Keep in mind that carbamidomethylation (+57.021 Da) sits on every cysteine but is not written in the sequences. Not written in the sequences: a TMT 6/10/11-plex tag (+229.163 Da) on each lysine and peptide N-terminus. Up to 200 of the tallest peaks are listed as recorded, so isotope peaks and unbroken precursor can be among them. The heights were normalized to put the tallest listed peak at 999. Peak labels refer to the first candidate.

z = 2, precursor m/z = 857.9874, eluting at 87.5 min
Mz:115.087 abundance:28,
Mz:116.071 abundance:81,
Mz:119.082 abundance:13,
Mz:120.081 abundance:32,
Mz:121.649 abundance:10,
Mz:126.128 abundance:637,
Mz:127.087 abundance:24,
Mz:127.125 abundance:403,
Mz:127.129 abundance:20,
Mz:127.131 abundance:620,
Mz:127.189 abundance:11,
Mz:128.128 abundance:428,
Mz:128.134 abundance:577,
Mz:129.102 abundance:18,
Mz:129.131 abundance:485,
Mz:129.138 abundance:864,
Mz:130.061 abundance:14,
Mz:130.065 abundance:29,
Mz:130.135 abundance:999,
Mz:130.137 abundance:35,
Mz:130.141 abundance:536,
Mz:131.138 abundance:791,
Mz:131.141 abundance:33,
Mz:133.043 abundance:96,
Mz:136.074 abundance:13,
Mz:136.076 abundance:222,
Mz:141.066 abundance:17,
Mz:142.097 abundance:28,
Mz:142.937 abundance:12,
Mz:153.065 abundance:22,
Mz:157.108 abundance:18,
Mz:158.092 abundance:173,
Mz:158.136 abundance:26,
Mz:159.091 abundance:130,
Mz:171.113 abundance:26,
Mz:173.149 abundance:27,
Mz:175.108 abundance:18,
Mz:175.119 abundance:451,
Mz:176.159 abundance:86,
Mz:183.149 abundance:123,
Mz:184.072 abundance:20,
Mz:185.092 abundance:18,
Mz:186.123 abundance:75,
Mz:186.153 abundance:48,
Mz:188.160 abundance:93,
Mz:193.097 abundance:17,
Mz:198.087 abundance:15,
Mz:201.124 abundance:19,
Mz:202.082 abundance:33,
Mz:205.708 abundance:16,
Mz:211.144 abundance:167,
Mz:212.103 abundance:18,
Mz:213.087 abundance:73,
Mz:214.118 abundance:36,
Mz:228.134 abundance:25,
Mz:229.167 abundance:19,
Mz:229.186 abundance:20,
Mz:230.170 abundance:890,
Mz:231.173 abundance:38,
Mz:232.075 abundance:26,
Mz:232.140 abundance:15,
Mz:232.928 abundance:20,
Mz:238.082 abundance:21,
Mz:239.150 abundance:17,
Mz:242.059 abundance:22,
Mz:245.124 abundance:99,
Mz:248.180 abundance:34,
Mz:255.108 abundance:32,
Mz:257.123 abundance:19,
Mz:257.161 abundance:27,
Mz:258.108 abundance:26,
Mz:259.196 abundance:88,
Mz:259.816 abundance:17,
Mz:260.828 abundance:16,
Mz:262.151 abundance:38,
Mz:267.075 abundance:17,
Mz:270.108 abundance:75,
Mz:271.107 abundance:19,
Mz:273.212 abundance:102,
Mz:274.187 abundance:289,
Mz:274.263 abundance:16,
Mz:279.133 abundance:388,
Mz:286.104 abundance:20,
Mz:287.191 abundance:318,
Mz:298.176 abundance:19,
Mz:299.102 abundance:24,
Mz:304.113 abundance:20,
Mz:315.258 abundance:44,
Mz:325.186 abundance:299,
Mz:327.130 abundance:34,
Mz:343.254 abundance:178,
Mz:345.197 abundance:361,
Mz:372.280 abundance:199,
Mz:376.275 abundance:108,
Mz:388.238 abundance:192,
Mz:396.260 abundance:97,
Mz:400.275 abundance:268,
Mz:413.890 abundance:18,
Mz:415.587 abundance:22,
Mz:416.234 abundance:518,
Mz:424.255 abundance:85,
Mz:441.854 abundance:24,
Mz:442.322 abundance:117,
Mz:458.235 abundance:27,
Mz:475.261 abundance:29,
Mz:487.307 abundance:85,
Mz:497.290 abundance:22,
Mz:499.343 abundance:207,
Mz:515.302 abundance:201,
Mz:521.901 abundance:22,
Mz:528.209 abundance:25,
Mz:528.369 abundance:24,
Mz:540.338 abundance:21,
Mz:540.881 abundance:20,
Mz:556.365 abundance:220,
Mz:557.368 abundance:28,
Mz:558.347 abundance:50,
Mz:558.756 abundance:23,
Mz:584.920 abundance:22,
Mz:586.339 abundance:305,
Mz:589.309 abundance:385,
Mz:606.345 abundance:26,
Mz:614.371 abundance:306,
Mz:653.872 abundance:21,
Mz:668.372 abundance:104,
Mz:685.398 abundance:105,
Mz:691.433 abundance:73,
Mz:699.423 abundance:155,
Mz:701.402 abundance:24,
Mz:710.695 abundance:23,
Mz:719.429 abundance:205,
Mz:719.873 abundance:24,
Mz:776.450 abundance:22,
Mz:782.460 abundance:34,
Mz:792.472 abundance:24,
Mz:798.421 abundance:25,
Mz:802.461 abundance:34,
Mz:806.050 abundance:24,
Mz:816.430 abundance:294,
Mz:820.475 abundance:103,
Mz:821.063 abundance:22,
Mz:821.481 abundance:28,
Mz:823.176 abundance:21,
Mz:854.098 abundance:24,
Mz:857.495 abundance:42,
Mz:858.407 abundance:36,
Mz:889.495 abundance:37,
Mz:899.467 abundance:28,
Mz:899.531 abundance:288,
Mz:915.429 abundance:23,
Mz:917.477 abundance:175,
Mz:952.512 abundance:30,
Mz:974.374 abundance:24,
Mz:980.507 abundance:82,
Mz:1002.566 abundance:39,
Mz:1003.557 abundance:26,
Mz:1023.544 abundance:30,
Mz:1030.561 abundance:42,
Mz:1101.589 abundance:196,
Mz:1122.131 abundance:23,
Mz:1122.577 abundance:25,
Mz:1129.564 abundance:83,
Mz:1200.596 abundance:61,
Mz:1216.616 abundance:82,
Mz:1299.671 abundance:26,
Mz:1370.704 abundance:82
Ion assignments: y1 175.119 | y2 262.151 | y4 475.261 | y6 685.398 | y8 899.531 | y10 1101.589 | y11 1216.616 | b1 287.191 | b2 400.275 | b3 499.343 | b4 614.371 | b5 701.402 | b6 816.430 | b7 917.477 | b8 1030.561 | y1-H2O 157.108 | y1-NH3 158.092 | y2-NH3 245.124 | y4-NH3 458.235 | y6-NH3 668.372 | b6-H2O 798.421 | b7-H2O 899.467 | a1 259.196 | a2 372.280 | a8 1002.566 | internal-SDT-H2O 286.104 | internal-SDT 304.113 | internal-PLN 325.186 | internal-PLNV 424.255 | cleaved tag 230.170 | tag reporter 126.128 | tag reporter 127.125 | tag reporter 127.129 | tag reporter 127.131 | tag reporter 128.128 | tag reporter 128.134 | tag reporter 129.131 | tag reporter 129.138 | tag reporter 130.135 | tag reporter 130.137 | tag reporter 130.141 | tag reporter 131.138 | tag reporter 131.141 | cleaved tag isotope 231.173
Proposed peptide: GLVDSDTLPLNVSR
Reliability: 0.90
Formula: C71[13C]4H128N19[15N]O25 | Intensity explained: 60% | Bond coverage: 11 of 13 | Neutral mass: 1713.960 Da | Residues whose order the peaks leave open: P9-L10, N11-V12

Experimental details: Proteins were cut into peptides with trypsin. Data were collected with HCD fragmentation on Q Exactive.